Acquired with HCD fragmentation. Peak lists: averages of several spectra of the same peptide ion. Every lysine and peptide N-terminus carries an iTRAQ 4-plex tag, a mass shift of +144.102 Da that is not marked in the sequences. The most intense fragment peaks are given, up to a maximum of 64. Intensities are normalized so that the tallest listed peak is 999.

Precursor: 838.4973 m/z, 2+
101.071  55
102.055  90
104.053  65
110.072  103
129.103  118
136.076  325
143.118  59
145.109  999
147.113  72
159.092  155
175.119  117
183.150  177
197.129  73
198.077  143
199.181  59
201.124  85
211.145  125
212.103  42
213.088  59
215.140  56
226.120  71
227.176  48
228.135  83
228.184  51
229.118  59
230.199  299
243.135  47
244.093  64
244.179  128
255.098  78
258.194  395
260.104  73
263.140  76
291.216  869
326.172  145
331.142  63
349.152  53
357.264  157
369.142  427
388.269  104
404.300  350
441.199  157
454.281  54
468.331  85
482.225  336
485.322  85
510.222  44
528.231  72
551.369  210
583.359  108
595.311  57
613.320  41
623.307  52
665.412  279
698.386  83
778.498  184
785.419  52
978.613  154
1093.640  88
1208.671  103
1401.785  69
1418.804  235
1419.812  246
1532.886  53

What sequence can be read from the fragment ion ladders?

The 2+ precursor ion, m/z 838.4973, has neutral mass 1674.980 Da.

y ladder from the C-terminus, baseline water + proton = 19.018:
y1 291.216: +272.198 = K(+144.10)
y2 404.300: +113.084 = L/I
y3 551.369: +147.069 = F
y4 665.412: +114.043 = N
y5 778.498: +113.086 = L/I
y7 978.613: +200.115 = a gap (could be L/I + S, or T + V, in either order)
y8 1093.640: +115.027 = D
y9 1208.671: +115.031 = D
y11 1418.804: +210.133 = a gap (could be L/I + P, in either order)
Step from the final y ion to the whole peptide (MH+): 257.18 = L/I with the terminal +144.10

b ladder as read from the N-terminus, with a proton (1.007) as the base:
b1 258.194: +257.187 = L/I with the terminal +144.10
b3 468.331: +210.137 = a gap (could be L/I + P, in either order)
b4 583.359: +115.028 = D
b5 698.386: +115.027 = D
b6 785.419: +87.033 = S

The complement of y 778.498 lies 113.08 from b 785.419: L/I

These singly charged ions give only part of the sequence: L(210.137 Da)DDSLLNFLK. L is written for L/I.

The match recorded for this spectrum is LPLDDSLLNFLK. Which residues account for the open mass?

PL accounts for the 210.137 gap (calc. 210.137).
Peptide mass: 1674.980 Da (calculated).

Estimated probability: 99%
Matched peaks:
y1	291.216
y2	404.300
y3	551.369
y4	665.412
y5	778.498
y7	978.613
y8	1093.640
y9	1208.671
y11	1418.804
b1	258.194
b3	468.331
b4	583.359
b5	698.386
b6	785.419
y11-NH3	1401.785
a1	230.199
internal-PLD	326.172
internal-PLDD	441.199
internal-PLDDS	528.231
tag ion	145.109
y11 13C	1419.812